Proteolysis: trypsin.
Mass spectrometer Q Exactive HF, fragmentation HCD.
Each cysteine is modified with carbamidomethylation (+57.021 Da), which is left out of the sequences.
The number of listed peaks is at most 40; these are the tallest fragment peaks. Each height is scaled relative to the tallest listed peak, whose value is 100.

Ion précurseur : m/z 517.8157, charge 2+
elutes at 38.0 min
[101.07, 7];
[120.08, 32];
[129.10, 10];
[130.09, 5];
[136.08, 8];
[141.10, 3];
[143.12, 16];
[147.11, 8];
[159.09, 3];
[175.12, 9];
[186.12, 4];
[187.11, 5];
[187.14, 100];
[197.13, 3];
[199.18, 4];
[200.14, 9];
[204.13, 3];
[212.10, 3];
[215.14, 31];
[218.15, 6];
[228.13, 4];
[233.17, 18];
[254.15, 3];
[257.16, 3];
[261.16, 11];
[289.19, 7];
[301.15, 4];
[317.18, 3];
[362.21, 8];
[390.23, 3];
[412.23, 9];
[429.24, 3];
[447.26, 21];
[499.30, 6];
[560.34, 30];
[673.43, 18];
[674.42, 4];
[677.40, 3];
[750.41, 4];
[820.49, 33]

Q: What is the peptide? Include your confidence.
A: TLFLLGTAAK (99%)

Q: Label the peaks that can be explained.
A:
120.08,Imm-F
129.10,y1-H2O
130.09,y1-NH3
147.11,y1
187.14,a2
197.13,b2-H2O
200.14,y2-H2O
215.14,b2
218.15,y2
233.17,int(LF-CO)
261.16,int(LF)
289.19,y3
301.15,int(GTAA)
362.21,b3
390.23,y4
429.24,y5-H2O
447.26,y5
560.34,y6
673.43,y7
820.49,y8

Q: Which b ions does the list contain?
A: b2 and b3.

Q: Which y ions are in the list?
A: y1, y2, y3, y4, y5, y6, y7 and y8.